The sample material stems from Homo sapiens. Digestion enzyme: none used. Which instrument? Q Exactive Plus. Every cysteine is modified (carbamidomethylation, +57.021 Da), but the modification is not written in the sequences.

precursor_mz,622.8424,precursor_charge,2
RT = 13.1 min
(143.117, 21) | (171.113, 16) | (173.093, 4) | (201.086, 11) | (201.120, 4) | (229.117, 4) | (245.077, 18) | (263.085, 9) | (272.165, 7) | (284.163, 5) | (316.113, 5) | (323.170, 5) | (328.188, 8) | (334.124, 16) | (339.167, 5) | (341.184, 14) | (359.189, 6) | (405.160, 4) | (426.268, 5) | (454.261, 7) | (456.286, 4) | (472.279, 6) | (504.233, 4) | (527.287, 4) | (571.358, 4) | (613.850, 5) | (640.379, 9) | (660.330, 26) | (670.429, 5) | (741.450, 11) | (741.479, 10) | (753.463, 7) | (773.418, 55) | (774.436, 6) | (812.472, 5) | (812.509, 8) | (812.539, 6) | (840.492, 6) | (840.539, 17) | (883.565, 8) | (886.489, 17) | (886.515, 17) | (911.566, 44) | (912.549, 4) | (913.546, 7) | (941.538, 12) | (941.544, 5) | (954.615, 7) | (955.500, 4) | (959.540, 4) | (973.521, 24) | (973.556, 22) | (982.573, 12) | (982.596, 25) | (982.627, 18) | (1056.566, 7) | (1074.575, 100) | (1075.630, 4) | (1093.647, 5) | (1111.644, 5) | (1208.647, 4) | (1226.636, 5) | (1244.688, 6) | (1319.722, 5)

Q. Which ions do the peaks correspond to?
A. 263.085 y2 +ED, 334.124 y3 +A, 405.160 y4 +A, 504.233 y5 +V, 660.330 y6 +R, 773.418 y7 +L, 886.489 y8 +I, 973.521 y9 +S, 1074.575 y10 +T, 171.113 b2 +AV, 272.165 b3 +T, 359.189 b4 +S, 472.279 b5 +I, 741.450 b7 +LR, 840.539 b8 +V, 911.566 b9 +A, 456.286 b9^2, 982.596 b10 +A, 1111.644 b11 +E, 245.077 y2-H2O, 316.113 y3-H2O, 1056.566 y10-H2O, 341.184 b4-H2O, 454.261 b5-H2O, 1093.647 b11-H2O, 143.117 a2, 883.565 a9, 613.850 precursor-H2O^2, 1244.688 precursor, 173.093 internal AE-CO, 201.086 internal AE

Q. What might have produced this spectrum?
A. AVTSILRVAAED [0.99]

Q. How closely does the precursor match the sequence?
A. Theoretical m/z 622.8459; mass error -5.6 ppm.

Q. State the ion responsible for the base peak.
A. The ion y10 accounts for m/z 1074.575: the last 10 residues (TSILRVAAED), charge 1+.

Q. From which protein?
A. Immunoglobulin alpha-2 heavy chain (P0DOX2), residues 395 to 406 (not unique: other genes encoding it, 2).

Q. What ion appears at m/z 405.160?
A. Peak m/z 405.160 -> y4: the last 4 residues (AAED), charge 1+.